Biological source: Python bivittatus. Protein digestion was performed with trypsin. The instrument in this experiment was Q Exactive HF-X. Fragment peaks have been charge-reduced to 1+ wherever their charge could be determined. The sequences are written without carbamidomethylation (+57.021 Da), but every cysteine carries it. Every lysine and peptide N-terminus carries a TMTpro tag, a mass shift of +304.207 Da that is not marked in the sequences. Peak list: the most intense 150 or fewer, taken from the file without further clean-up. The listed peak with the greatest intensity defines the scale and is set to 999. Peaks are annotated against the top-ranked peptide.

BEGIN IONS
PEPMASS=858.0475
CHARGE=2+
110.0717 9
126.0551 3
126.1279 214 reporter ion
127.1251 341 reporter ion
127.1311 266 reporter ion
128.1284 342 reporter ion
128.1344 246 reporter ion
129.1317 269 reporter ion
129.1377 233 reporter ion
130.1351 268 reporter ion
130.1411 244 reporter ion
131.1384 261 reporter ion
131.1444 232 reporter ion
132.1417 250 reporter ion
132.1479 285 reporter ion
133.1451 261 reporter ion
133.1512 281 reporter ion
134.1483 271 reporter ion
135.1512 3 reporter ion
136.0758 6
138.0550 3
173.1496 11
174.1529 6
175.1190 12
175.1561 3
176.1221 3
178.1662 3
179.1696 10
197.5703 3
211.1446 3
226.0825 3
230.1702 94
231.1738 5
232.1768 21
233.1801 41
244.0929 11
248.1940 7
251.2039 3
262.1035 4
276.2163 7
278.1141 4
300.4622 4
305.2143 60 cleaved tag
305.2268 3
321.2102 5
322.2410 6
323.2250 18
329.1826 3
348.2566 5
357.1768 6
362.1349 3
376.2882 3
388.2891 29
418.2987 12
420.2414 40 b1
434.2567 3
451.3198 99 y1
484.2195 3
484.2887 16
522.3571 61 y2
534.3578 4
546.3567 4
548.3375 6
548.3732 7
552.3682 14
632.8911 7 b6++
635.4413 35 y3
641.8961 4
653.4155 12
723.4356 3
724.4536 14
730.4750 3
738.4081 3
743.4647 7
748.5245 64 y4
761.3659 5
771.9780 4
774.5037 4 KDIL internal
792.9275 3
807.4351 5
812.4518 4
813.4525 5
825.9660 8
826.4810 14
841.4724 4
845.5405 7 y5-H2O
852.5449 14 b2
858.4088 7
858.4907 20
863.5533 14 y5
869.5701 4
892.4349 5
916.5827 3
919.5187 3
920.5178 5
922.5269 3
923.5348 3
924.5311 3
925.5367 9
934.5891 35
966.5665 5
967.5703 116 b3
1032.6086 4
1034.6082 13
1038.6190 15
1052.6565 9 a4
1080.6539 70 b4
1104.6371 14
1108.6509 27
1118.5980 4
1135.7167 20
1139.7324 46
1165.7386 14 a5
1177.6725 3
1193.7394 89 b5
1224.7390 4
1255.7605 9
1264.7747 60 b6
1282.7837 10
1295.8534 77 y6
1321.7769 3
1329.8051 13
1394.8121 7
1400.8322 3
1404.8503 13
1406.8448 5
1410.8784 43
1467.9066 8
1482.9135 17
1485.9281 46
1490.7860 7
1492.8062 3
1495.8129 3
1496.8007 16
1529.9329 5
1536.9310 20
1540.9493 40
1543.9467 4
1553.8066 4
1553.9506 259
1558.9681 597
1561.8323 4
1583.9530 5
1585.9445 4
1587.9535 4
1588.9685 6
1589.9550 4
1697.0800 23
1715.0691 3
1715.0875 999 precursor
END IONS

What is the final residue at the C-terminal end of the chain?
K, lysine.

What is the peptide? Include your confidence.
DKDILAK
P(correct): 90%
Alternative assignments: DKDLIAK - 10%